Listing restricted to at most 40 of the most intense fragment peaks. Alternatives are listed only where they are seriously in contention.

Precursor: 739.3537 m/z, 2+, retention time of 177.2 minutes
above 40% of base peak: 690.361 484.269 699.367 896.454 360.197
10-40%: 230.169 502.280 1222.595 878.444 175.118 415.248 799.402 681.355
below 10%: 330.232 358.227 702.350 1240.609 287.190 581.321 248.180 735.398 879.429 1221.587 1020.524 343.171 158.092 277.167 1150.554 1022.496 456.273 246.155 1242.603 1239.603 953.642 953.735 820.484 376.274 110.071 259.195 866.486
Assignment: [+229.1629]-GAGS[+79.9663]PPGLGDNAR
Certainty: 99%
Modified residues: a TMT 6/10/11-plex tag on the N-terminus and phosphorylation on S4
Formula: C55[13C]4H98N18[15N]O23P
Calculated mass: 1476.6925 Da
Mass error: +0.2 ppm
Bonds covered: 9 of 12
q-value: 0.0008
Observed mass: 1476.693 Da
Peak assignments:
175.118 → y1
246.155 → y2
360.197 → y3
702.350 → y7
799.402 → y8
896.454 → y9
287.190 → b1
358.227 → b2
415.248 → b3
158.092 → y1-17
343.171 → y3-17
878.444 → y9-18
879.429 → y9-17
1022.496 → y11-98
484.269 → b4-98
581.321 → b5-98
735.398 → b7-98
1020.524 → b10-98
259.195 → a1
330.232 → a2
690.361 → p-98(2+)
230.169 → whole tag

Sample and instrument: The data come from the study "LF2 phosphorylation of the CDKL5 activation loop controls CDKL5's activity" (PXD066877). The sample was sourced from Chlamydomonas reinhardtii. Experimental condition: method: TMT 6-plex, Q Exactive Plus. Peptides were produced with trypsin as the protease. Fragment ions were generated by HCD.